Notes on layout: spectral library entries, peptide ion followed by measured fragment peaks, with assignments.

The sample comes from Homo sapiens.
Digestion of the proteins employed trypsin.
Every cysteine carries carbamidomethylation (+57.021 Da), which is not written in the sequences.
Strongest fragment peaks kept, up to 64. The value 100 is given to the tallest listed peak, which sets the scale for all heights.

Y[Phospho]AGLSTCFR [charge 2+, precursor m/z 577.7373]
216.041 (6) = a1; 216.050 (2); 281.104 (1); 287.077 (7) = a2; 287.083 (2); 287.095 (1); 288.127 (2); 308.107 (2) = internal CF
311.169 (3); 315.072 (11) = b2; 315.127 (2); 322.186 (3) = y2; 326.641 (2) = y5-18^2; 327.067 (2); 333.101 (2); 336.652 (2)
372.096 (26) = b3; 377.218 (2); 383.184 (2) = y6-18^2; 402.685 (2); 412.196 (3) = y7-17^2; 412.209 (2); 421.204 (2); 457.185 (3) = a4
461.218 (3); 482.217 (11) = y3; 482.232 (2); 485.177 (6) = b4; 498.136 (1); 511.182 (1); 512.800 (1); 544.215 (2)
547.223 (1); 554.206 (1) = b5-18; 555.197 (1); 568.741 (1) = parent-18^2; 569.232 (2) = parent-17^2; 572.564 (1); 583.267 (23) = y4; 583.298 (6)
634.264 (2); 634.279 (5); 653.264 (1) = y5-17; 653.290 (2); 663.184 (1); 670.300 (100) = y5; 670.337 (2); 671.328 (5)
723.354 (1); 737.303 (1); 783.383 (19) = y6; 822.405 (2) = y7-18; 824.411 (1); 840.406 (79) = y7; 840.434 (3); 840.482 (2)
841.387 (1); 842.402 (4); 843.392 (2); 894.427 (2) = y8-17; 911.439 (12) = y8; 911.471 (3); 912.457 (3); 957.509 (2)
Conf.: 99%